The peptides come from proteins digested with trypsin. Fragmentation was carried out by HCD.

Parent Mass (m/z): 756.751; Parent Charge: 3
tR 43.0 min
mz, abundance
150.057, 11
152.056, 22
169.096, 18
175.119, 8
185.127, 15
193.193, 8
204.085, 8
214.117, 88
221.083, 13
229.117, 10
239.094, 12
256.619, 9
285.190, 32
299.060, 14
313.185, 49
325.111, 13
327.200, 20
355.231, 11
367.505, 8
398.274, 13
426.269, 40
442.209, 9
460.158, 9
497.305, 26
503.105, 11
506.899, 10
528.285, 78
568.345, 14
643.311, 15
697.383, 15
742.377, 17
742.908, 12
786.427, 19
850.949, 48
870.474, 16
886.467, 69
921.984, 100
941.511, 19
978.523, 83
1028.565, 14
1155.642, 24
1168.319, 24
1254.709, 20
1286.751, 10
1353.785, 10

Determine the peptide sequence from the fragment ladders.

The precursor appears at m/z 756.751 with charge 3+; its neutral mass is 2267.231 Da.

Series: y; read from: C-terminus; start: water plus a proton (19.018):
y1 175.119: +156.101 = R
y? 528.285: +353.166 = a gap, not read here
y? 643.311: +115.026 = D
y? 742.377: +99.066 = V
y? 870.474: +128.097 = K
y? 941.511: +71.037 = A
y? 1155.642: +214.131 = a gap, perhaps L/I + T
y? 1254.709: +99.067 = V
y? 1353.785: +99.076 = V
Whole peptide (MH+) minus the last y ion: 914.45 = a gap, not read here

b-ion ladder, read starting at the N-terminus, from a single proton (1.007):
b? 214.117: +213.110 = a gap, perhaps G + R, or N + V
b? 313.185: +99.068 = V
b? 426.269: +113.084 = L/I
b? 497.305: +71.036 = A
b? 568.345: +71.040 = A
b? 697.383: +129.038 = E

Given the precursor mass, the b ion at 697.383 and the y ion at 1353.785 break bonds that are 218.08 apart: a gap, perhaps A + M(+15.99), or M + S

From these steps alone: [213.110]VLAAE[218.08]VV[214.131]AKVD[353.166]R. Each L may be isoleucine.

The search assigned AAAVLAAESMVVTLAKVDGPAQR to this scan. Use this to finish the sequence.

- AAA: calculated 213.111, observed 213.110
- SM: calculated 218.073, observed 218.08
- TL: calculated 214.132, observed 214.131
- GPAQ: calculated 353.170, observed 353.166
Calculated mass 2267.231 Da; observed 2267.231 Da.

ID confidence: very high, 99%
Ions assigned:
ion	m/z
int. PA	169.096
y1	175.119
int. LA	185.127
b3	214.117
a4	285.190
b4	313.185
int. AAVL	355.231
a5	398.274
b5	426.269
b6	497.305
y5	528.285
b7	568.345
y6	643.311
b8	697.383
y7	742.377
y14++	742.908
y15++	786.427
y16++	850.949
y8	870.474
y17++	886.467
y18++	921.984
y9	941.511
y19++	978.523
y11	1155.642
y12	1254.709
y13	1353.785